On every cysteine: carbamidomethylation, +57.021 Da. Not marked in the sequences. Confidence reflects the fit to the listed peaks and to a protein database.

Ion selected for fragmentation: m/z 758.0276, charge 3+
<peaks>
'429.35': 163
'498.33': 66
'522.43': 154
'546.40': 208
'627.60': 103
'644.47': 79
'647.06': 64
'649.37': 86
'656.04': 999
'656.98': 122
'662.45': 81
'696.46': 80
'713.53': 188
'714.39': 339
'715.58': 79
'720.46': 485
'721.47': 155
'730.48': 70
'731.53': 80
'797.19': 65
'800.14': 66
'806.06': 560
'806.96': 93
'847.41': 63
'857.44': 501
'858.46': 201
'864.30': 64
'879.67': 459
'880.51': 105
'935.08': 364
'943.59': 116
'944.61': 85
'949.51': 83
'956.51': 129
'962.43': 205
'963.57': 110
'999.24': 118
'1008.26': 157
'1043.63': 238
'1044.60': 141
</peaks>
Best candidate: TK(+27.99)EQFGQDGPITVHCSAGVGR
Conf.: possible
Other candidates: (+27.99)-TKEQFGQDGPITVHCSAGVGR (unlikely); T(+27.99)KEQFGQDGPITVHCSAGVGR (unlikely)
Positional isomers that this scan does not fully resolve.
Explained peaks (top candidate): y13 2+ = 656.04, y16 2+ = 806.06, y17 2+ = 879.67, y10 = 1043.63, y6 = 546.40, b8 = 962.43, y14 2+ = 713.53, y19 2+ = 1008.26, y10 2+ = 522.43, y10 iso1 = 1044.60, y19-H2O 2+ = 999.24, b8 iso1 = 963.57, y12 2+ = 627.60, b5 = 662.45, b5-H2O = 644.47, b4-NH3 = 498.33, y16-H2O 2+ = 797.19, y13-H2O 2+ = 647.06, b15 2+ = 864.30, b7 = 847.41

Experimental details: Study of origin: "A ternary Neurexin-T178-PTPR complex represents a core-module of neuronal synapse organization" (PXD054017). Species listed for the study: Mus musculus and Rattus norvegicus. The sample: material: brain membrane fraction; treatment: affinity purification with anti-PTPRS; method: Orbitrap Elite, CID top10. The enzyme used for digestion was trypsin. Note that fragmentation was by CID. Fragments were measured at unit resolution, so match them within 0.5 m/z.